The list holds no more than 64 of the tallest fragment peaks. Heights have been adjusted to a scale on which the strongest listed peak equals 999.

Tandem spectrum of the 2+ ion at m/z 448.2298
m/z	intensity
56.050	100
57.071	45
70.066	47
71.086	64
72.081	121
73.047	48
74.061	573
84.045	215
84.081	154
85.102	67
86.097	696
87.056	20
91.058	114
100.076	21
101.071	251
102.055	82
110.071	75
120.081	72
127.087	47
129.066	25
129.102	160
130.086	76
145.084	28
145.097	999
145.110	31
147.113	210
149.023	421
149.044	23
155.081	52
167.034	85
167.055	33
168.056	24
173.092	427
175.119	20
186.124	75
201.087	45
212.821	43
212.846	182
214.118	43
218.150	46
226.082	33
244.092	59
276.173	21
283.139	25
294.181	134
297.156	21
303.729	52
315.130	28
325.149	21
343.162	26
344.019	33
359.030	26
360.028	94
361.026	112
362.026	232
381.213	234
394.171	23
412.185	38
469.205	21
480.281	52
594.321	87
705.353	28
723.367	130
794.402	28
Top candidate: TAENVSFK - 0.99
Elemental formula: C39H62N10O14
Precursor mass error: +0.4 ppm
Organism: Fructobacillus tropaeoli
Precursor neutral mass: 894.445 Da
Termini: one end was not made by the enzyme
Peak annotations:
- y1, 147.113
- y2, 294.181
- y3, 381.213
- y4, 480.281
- y5, 594.321
- y6, 723.367
- y7, 794.402
- b2, 173.092
- y1-H2O, 129.102
- y1-NH3, 130.086
- y2-H2O, 276.173
- y6-H2O, 705.353
- b2-H2O, 155.081
- a1, 74.061
- a2, 145.097
- internal-NV-CO, 186.124
- internal-AE, 201.087
- internal-NV, 214.118
- internal-EN-H2O, 226.082
- internal-EN, 244.092
- internal-AEN, 315.130
- internal-ENV-H2O, 325.149
- internal-ENV, 343.162
- imm. V, 72.081
- imm. E-H2O, 84.045
- imm. K-NH3, 84.081
- imm. N, 87.056
- imm. E, 102.055
- imm. F, 120.081

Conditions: The biological source of the sample is Fructobacillus tropaeoli. Conditions of this sample: strain: CRL 2034; material: cell-free extract; medium: MRSf; time: 24 h growth; extract: size-exclusion chromatography selenium peak fraction, trypsin digest. The protease used was trypsin. MS2 spectra: HCD, acquired on Q Exactive HF.